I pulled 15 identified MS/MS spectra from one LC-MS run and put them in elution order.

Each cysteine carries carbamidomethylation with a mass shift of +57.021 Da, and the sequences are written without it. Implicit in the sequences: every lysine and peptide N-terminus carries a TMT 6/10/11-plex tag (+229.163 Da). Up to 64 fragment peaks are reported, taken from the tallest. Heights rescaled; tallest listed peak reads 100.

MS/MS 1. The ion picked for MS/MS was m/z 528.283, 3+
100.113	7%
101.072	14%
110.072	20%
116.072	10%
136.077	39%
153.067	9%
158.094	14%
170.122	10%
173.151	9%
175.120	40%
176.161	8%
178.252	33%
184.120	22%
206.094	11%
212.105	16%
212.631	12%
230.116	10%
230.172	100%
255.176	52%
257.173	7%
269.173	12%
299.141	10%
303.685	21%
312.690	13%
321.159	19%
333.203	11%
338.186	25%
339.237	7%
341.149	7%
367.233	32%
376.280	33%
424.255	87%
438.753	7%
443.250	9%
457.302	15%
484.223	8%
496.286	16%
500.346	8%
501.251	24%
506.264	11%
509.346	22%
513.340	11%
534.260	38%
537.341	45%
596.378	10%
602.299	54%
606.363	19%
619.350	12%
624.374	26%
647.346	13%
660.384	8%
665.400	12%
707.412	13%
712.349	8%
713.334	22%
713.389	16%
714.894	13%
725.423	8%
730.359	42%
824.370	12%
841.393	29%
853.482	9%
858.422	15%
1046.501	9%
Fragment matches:
175.12,y1 +R
338.19,y2 +Y
501.25,y3 +Y
602.30,y4 +T
730.36,y5 +Q
858.42,y6 +Q
1046.50,y8 +ST
367.23,b1 +H
184.12,b1++
424.26,b2 +G
212.63,b2++
537.34,b3 +L
269.17,b3++
624.37,b4 +S
312.69,b4++
725.42,b5 +T
853.48,b6 +Q
158.09,y1-NH3
321.16,y2-NH3
484.22,y3-NH3
712.35,y5-H2O
713.33,y5-NH3
841.39,y6-NH3
606.36,b4-H2O
303.69,b4-H2O++
707.41,b5-H2O
339.24,a1
509.35,a3
596.38,a4
212.11,internal TQ-H2O
230.12,internal TQ
101.07,Imm-Q
110.07,Imm-H
136.08,Imm-Y
230.17,cleaved tag
Best candidate: HGLSTQQTYYR [near certain, 99%]
PTMs: only the fixed ones | Measured neutral mass: 1581.827 Da

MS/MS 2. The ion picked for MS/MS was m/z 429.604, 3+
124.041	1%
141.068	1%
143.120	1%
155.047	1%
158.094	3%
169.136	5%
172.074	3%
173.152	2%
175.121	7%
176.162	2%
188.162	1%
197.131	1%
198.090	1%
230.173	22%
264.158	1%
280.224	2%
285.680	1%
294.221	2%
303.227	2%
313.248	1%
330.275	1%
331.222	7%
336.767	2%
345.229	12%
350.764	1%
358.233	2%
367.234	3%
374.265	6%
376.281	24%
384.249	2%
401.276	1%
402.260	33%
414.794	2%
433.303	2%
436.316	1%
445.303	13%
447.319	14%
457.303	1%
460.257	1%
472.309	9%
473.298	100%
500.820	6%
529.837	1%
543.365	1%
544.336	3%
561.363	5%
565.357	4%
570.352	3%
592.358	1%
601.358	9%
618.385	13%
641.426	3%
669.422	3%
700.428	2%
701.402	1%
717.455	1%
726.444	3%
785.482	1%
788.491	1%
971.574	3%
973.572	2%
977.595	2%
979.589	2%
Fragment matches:
376.28,y1 +K
447.32,y2 +A
561.36,y3 +N
618.39,y4 +G
717.46,y5 +V
331.22,b1 +T
402.26,b2 +A
473.30,b3 +A
570.35,b4 +P
669.42,b5 +V
726.44,b6 +G
544.34,y3-NH3
601.36,y4-NH3
700.43,y5-NH3
384.25,b2-H2O
303.23,a1
374.27,a2
445.30,a3
641.43,a5
169.14,internal PV-CO
172.07,internal GN
197.13,internal PV
230.17,cleaved tag
Best candidate: TAAPVGNAK [near certain, 99%]
PTMs: only the fixed ones | Measured neutral mass: 1285.790 Da

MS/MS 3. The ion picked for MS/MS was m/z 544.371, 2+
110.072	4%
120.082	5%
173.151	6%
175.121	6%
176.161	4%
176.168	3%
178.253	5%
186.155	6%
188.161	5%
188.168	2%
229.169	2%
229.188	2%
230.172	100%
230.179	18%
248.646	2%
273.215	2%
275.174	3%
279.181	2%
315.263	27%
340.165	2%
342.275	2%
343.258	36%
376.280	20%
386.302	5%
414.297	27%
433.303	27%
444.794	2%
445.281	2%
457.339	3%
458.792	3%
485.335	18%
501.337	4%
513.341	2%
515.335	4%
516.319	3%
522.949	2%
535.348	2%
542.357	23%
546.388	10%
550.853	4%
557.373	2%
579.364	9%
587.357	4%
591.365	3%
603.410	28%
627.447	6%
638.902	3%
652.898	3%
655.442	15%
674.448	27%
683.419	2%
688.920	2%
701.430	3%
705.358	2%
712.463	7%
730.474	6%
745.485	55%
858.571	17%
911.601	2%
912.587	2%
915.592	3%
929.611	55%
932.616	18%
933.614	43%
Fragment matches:
376.28,y1 +K
433.30,y2 +G
546.39,y3 +L
603.41,y4 +G
674.45,y5 +A
745.49,y6 +A
343.26,b1 +I
414.30,b2 +A
485.34,b3 +A
542.36,b4 +G
655.44,b5 +L
712.46,b6 +G
315.26,a1
386.30,a2
457.34,a3
627.45,a5
230.17,cleaved tag
Best candidate: IAAGLGK [near certain, 99%]
PTMs: only the fixed ones | Measured neutral mass: 1086.727 Da

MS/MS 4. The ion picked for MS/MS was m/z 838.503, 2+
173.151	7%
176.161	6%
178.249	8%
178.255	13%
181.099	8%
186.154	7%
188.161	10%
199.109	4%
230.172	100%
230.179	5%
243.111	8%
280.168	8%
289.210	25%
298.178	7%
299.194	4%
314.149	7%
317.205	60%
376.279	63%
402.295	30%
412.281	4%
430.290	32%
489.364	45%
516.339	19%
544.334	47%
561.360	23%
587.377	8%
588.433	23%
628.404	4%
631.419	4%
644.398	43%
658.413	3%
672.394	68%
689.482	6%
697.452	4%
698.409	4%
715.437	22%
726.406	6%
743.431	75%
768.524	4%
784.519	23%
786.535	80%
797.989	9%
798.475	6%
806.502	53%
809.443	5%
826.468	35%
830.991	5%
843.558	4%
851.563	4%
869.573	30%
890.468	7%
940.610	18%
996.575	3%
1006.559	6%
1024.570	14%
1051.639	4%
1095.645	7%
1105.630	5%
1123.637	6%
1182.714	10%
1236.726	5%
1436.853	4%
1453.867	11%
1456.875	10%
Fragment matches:
376.28,y1 +K
489.36,y2 +L
588.43,y3 +V
689.48,y4 +T
786.54,y5 +P
317.21,b1 +S
430.29,b2 +I
544.33,b3 +N
672.39,b4 +Q
743.43,b5 +A
890.47,b6 +M[+15.9949]
768.52,y5-H2O
869.57,y6-CH4SO
940.61,y7-CH4SO
1182.71,y9-CH4SO
412.28,b2-H2O
726.41,b5-NH3
826.47,b6-CH4SO
1024.57,b8-CH4SO
1123.64,b9-CH4SO
1236.73,b10-CH4SO
289.21,a1
402.30,a2
516.34,a3
644.40,a4
715.44,a5
806.50,prec-CH4SO++
181.10,internal PT-H2O
199.11,internal PT
243.11,internal NQ
280.17,internal PTV-H2O
298.18,internal PTV
314.15,internal NQA
230.17,cleaved tag
Best candidate: SINQAM[+15.9949]PTVLK [near certain, 99%]
PTMs: oxidation on M6 | Measured neutral mass: 1674.991 Da

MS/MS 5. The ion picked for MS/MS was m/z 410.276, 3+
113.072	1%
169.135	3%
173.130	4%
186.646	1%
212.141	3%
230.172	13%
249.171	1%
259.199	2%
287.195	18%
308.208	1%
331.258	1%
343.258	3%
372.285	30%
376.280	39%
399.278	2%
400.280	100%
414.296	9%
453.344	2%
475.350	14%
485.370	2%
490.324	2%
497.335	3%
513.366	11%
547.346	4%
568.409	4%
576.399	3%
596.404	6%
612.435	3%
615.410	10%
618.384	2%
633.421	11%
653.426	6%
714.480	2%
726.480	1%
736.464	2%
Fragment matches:
376.28,y1 +K
475.35,y2 +V
576.40,y3 +T
633.42,y4 +G
287.20,b1 +G
400.28,b2 +I
497.34,b3 +P
596.40,b4 +V
653.43,b5 +G
615.41,y4-H2O
308.21,y4-H2O++
714.48,y5-H2O
736.46,b6-H2O
259.20,a1
372.29,a2
568.41,a4
230.17,cleaved tag
Best candidate: GIPVGTVK [near certain, 99%]
PTMs: only the fixed ones | Measured neutral mass: 1227.806 Da

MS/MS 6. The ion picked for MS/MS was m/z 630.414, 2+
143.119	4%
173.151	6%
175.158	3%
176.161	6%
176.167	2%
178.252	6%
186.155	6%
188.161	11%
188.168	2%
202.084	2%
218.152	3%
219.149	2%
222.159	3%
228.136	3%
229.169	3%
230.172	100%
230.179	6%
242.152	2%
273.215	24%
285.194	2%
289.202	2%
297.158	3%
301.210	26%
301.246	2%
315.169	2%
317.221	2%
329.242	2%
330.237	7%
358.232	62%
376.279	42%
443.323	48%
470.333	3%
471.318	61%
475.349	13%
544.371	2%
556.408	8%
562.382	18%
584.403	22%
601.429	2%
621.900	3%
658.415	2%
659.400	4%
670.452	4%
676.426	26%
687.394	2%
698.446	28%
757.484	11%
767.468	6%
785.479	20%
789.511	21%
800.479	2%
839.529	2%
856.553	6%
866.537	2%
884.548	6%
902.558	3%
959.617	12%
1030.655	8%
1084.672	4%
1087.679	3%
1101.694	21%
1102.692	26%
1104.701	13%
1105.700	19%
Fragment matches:
376.28,y1 +K
475.35,y2 +V
562.38,y3 +S
676.43,y4 +N
789.51,y5 +I
959.62,y7 +GI
301.21,b1 +A
358.23,b2 +G
471.32,b3 +I
584.40,b4 +I
698.45,b5 +N
785.48,b6 +S
884.55,b7 +V
544.37,y3-H2O
658.42,y4-H2O
659.40,y4-NH3
767.47,b6-H2O
866.54,b7-H2O
273.22,a1
330.24,a2
443.32,a3
556.41,a4
670.45,a5
757.48,a6
856.55,a7
621.90,prec-NH3++
202.08,internal NS
228.14,internal IN
297.16,internal INS-H2O
315.17,internal INS
230.17,cleaved tag
Best candidate: AGIINSVK [near certain, 99%]
PTMs: only the fixed ones | Measured neutral mass: 1258.813 Da

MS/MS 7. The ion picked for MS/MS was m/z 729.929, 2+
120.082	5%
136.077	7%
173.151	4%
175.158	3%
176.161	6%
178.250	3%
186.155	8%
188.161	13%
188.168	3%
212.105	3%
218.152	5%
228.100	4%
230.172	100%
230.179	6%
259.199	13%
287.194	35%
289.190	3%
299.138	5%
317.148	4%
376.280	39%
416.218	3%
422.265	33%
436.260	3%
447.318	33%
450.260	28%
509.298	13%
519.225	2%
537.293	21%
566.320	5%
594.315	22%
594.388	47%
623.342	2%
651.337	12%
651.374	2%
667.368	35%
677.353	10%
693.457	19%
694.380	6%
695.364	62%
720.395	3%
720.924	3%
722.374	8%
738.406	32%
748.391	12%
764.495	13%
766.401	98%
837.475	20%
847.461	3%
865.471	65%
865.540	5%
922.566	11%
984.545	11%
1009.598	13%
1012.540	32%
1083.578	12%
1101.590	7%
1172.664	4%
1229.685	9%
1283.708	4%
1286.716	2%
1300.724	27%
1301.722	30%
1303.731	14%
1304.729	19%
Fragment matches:
376.28,y1 +K
447.32,y2 +A
594.39,y3 +F
693.46,y4 +V
764.50,y5 +A
865.54,y6 +T
922.57,y7 +G
1009.60,y8 +S
1172.66,y9 +Y
287.19,b1 +G
450.26,b2 +Y
537.29,b3 +S
594.32,b4 +G
695.36,b5 +T
766.40,b6 +A
865.47,b7 +V
1012.54,b8 +F
1083.58,b9 +A
677.35,b5-H2O
748.39,b6-H2O
847.46,b7-H2O
259.20,a1
422.27,a2
509.30,a3
566.32,a4
667.37,a5
738.41,a6
837.48,a7
984.55,a8
720.92,prec-H2O++
317.15,internal SGTA
120.08,Imm-F
136.08,Imm-Y
230.17,cleaved tag
Best candidate: GYSGTAVFAK [near certain, 99%]
PTMs: only the fixed ones | Measured neutral mass: 1457.843 Da

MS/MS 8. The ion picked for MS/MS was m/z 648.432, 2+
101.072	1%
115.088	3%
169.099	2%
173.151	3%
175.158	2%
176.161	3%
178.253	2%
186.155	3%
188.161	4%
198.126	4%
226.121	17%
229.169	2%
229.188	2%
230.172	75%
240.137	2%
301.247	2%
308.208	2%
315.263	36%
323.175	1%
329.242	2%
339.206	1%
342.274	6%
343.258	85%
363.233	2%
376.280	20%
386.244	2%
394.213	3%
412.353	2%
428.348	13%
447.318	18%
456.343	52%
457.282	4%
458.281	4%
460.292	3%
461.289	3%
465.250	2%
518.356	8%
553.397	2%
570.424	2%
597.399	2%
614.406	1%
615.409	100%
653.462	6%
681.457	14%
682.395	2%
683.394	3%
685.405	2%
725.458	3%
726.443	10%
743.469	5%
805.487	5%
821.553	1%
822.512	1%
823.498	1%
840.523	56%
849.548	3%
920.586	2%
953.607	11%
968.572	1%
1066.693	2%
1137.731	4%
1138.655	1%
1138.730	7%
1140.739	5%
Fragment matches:
376.28,y1 +K
447.32,y2 +A
518.36,y3 +A
615.41,y4 +P
308.21,y4++
743.47,y5 +Q
840.52,y6 +P
953.61,y7 +L
343.26,b1 +L
456.34,b2 +L
553.40,b3 +P
681.46,b4 +Q
849.55,b6 +PA
920.59,b7 +A
597.40,y4-H2O
726.44,y5-NH3
823.50,y6-NH3
315.26,a1
428.35,a2
653.46,a4
821.55,a6
169.10,internal PA
198.13,internal PQ-CO
226.12,internal PQ
240.14,internal PAA
323.18,internal PQP
339.21,internal LPQ
394.21,internal PQPA
465.25,internal PQPAA
101.07,Imm-Q
230.17,cleaved tag
Best candidate: LLPQPAAK [near certain, 99%]
PTMs: only the fixed ones | Measured neutral mass: 1294.849 Da

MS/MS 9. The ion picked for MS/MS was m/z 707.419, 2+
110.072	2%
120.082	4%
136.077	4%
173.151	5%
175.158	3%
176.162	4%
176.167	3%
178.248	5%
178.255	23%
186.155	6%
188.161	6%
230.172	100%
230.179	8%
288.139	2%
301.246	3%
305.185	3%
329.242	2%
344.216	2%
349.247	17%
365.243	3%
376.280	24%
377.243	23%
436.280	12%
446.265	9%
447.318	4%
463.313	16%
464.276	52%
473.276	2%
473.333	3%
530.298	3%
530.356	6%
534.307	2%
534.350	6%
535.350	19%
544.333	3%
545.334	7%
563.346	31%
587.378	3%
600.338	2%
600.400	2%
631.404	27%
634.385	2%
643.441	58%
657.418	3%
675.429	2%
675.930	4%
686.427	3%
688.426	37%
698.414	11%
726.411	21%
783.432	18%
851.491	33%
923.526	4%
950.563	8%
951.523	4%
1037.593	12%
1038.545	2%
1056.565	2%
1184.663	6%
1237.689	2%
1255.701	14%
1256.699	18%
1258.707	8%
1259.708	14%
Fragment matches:
376.28,y1 +K
463.31,y2 +S
534.35,y3 +A
631.40,y4 +P
688.43,y5 +G
851.49,y6 +Y
950.56,y7 +V
1037.59,y8 +S
377.24,b1 +F
464.28,b2 +S
563.35,b3 +V
726.41,b4 +Y
783.43,b5 +G
951.52,b7 +PA
446.27,b2-H2O
545.33,b3-H2O
349.25,a1
436.28,a2
535.35,a3
923.53,a7
698.41,prec-H2O++
120.08,Imm-F
136.08,Imm-Y
230.17,cleaved tag
Best candidate: FSVYGPASK [near certain, 99%]
PTMs: only the fixed ones | Measured neutral mass: 1412.823 Da

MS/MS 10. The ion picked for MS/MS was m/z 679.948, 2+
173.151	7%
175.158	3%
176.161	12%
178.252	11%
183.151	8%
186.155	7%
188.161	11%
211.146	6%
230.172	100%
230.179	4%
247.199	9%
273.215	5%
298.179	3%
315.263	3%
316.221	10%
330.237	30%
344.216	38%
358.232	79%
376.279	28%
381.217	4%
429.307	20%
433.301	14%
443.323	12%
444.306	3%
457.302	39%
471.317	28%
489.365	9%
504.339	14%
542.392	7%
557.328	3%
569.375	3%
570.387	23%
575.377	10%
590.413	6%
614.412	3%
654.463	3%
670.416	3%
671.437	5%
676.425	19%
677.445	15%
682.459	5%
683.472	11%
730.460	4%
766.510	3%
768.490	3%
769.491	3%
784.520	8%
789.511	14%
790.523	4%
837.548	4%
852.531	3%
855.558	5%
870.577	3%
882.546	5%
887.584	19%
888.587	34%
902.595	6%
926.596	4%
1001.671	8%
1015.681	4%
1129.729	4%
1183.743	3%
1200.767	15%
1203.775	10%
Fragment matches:
376.28,y1 +K
433.30,y2 +G
504.34,y3 +A
575.38,y4 +A
676.43,y5 +T
789.51,y6 +L
902.60,y7 +I
1015.68,y8 +L
344.22,b1 +N
457.30,b2 +L
570.39,b3 +I
683.47,b4 +L
784.52,b5 +T
855.56,b6 +A
926.60,b7 +A
766.51,b5-H2O
837.55,b6-H2O
316.22,a1
429.31,a2
542.39,a3
671.44,prec-NH3++
230.17,cleaved tag
Best candidate: NLILTAAGK [near certain, 99%]
PTMs: only the fixed ones | Measured neutral mass: 1357.881 Da
Probable co-eluting peptide: QLPISTLK, charge 2, m/z 679.45; its peaks: b2 471.32, y2 489.37, y3 590.41, y4 677.45, b5 768.49, y6 887.58

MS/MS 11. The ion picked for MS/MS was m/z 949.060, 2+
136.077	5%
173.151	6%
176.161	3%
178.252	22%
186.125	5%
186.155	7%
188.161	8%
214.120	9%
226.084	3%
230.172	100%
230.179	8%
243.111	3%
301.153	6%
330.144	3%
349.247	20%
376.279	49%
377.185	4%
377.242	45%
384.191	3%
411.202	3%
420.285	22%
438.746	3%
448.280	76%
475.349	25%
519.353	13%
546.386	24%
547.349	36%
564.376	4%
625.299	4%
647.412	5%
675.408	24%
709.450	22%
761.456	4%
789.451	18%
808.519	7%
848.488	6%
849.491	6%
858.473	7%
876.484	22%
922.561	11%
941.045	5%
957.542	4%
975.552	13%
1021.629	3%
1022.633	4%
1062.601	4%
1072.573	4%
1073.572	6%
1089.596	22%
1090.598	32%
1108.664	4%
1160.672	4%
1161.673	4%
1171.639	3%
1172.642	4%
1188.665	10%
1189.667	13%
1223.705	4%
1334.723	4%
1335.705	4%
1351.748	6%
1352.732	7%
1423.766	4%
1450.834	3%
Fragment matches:
376.28,y1 +K
475.35,y2 +V
546.39,y3 +A
709.45,y4 +Y
808.52,y5 +V
922.56,y6 +N
1021.63,y7 +V
1108.66,y8 +S
377.24,b1 +F
448.28,b2 +A
547.35,b3 +V
675.41,b4 +Q
789.45,b5 +N
876.48,b6 +S
975.55,b7 +V
1089.60,b8 +N
1188.67,b9 +V
858.47,b6-H2O
957.54,b7-H2O
1072.57,b8-NH3
1171.64,b9-NH3
349.25,a1
420.29,a2
519.35,a3
647.41,a4
761.46,a5
848.49,a6
1160.67,a9
186.13,internal VN-CO
214.12,internal VN
243.11,internal QN
301.15,internal NSV
330.14,internal QNS
377.19,internal NVY
136.08,Imm-Y
230.17,cleaved tag
849.49,a6 isotope
1022.63,y7 isotope
1161.67,a9 isotope
1172.64,b9-NH3 isotope
1189.67,b9 isotope
Best candidate: FAVQNSVNVYAVK [near certain, 99%]
PTMs: only the fixed ones | Measured neutral mass: 1896.105 Da

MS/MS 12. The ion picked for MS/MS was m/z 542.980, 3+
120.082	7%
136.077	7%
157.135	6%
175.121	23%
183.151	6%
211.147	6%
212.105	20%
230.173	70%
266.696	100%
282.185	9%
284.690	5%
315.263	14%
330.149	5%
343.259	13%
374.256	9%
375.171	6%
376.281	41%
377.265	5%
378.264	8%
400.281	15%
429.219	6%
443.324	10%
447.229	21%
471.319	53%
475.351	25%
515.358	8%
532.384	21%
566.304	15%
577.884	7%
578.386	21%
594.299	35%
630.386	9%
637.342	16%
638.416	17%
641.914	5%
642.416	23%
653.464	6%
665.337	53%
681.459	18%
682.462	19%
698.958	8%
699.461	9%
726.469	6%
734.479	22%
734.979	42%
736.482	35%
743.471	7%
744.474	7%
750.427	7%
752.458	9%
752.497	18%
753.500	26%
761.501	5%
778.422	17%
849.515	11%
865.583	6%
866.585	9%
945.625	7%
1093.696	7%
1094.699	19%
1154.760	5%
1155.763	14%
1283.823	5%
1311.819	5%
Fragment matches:
376.28,y1 +K
475.35,y2 +V
638.42,y3 +Y
752.46,y4 +N
849.52,y5 +P
447.23,b2 +GC
594.30,b3 +F
665.34,b4 +A
778.42,b5 +L
429.22,b2-H2O
566.30,a3
637.34,a4
750.43,a5
282.19,internal ALP
375.17,internal PNY
120.08,Imm-F
136.08,Imm-Y
230.17,cleaved tag
Best candidate: GCFALPNYVK [near certain, 99%]
PTMs: only the fixed ones | Measured neutral mass: 1625.918 Da

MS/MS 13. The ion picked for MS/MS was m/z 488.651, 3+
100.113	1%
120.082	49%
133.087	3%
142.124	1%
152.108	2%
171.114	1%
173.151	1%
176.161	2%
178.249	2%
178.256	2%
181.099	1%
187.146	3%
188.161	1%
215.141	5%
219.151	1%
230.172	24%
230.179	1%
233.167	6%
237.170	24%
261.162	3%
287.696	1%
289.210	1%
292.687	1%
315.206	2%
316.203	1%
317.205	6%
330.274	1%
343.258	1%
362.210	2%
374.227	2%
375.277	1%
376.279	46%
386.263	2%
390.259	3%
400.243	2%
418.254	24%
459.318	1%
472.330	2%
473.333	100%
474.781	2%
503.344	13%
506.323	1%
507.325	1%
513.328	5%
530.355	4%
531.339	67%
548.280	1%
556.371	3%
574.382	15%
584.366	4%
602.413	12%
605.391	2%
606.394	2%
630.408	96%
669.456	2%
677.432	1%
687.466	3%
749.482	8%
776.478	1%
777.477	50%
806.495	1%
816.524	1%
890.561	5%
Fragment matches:
376.28,y1 +K
473.33,y2 +P
237.17,y2++
574.38,y3 +T
287.70,y3++
687.47,y4 +L
317.21,b1 +S
418.25,b2 +T
531.34,b3 +L
630.41,b4 +V
777.48,b5 +F
890.56,b6 +L
556.37,y3-H2O
669.46,y4-H2O
816.52,y5-H2O
400.24,b2-H2O
513.33,b3-H2O
289.21,a1
390.26,a2
503.34,a3
602.41,a4
749.48,a5
187.15,internal TL-CO
215.14,internal TL
233.17,internal FL-CO
261.16,internal FL
362.21,internal FLT
120.08,Imm-F
230.17,cleaved tag
Best candidate: STLVFLTPK [near certain, 99%]
PTMs: only the fixed ones | Measured neutral mass: 1462.931 Da

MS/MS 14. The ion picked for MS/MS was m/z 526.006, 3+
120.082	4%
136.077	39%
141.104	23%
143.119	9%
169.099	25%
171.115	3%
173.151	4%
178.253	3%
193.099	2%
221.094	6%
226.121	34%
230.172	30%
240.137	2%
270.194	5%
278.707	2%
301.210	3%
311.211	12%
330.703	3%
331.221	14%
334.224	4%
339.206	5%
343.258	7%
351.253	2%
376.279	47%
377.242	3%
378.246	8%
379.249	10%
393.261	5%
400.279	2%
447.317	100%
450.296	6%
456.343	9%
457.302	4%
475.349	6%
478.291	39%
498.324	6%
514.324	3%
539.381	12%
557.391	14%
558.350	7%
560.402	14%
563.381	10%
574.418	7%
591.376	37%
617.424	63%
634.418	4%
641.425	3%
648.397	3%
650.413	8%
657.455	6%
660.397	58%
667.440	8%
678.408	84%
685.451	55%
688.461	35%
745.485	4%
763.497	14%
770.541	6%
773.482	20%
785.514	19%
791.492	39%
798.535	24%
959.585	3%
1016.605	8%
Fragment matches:
376.28,y1 +K
447.32,y2 +A
560.40,y3 +I
617.42,y4 +G
688.46,y5 +A
785.51,y6 +P
393.26,y6++
331.22,b1 +T
478.29,b2 +F
591.38,b3 +I
678.41,b4 +S
791.49,b5 +L
959.59,b7 +PA
1016.61,b8 +G
660.40,b4-H2O
773.48,b5-H2O
450.30,a2
563.38,a3
650.41,a4
763.50,a5
141.10,internal PA-CO
143.12,internal GI-CO
169.10,internal PA
171.12,internal GI
226.12,internal PAG
339.21,internal LPAG
120.08,Imm-F
230.17,cleaved tag
Best candidate: TFISLPAGIAK [near certain, 99%]
PTMs: only the fixed ones | Measured neutral mass: 1574.996 Da

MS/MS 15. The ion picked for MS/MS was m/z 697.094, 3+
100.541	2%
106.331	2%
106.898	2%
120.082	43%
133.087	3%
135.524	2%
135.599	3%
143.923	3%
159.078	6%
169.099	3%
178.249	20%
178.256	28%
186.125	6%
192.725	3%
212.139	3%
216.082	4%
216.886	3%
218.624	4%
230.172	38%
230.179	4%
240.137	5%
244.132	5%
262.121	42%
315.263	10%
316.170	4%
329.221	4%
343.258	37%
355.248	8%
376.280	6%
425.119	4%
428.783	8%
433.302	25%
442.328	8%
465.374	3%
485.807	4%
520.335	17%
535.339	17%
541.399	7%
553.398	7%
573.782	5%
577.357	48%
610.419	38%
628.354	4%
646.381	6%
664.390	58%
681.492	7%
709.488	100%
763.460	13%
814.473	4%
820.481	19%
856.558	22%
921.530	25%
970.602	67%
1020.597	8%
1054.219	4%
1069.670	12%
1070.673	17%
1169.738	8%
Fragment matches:
376.28,y1 +K
433.30,y2 +G
520.34,y3 +S
577.36,y4 +G
664.39,y5 +S
763.46,y6 +V
820.48,y7 +G
921.53,y8 +T
1020.60,y9 +V
343.26,b1 +I
553.40,b3 +PL
610.42,b4 +G
709.49,b5 +V
856.56,b6 +F
970.60,b7 +N
1069.67,b8 +V
646.38,y5-H2O
315.26,a1
681.49,a5
159.08,internal TG
244.13,internal GVS
262.12,internal FN
628.35,internal PLGVFN
120.08,Imm-F
230.17,cleaved tag
Best candidate: IPLGVFNVVTGVSGSGK [near certain, 99%]
PTMs: only the fixed ones | Measured neutral mass: 2088.260 Da

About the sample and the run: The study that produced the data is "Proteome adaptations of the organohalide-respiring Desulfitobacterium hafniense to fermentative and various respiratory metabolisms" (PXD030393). Sample organism: Desulfitobacterium hafniense DCB-2. Experimental condition: strain: DCB-2; material: cells; extract: OFF-Gel peptide fraction; fraction: 12. Digest: trypsin. Data were collected with HCD fragmentation on Orbitrap Fusion Lumos.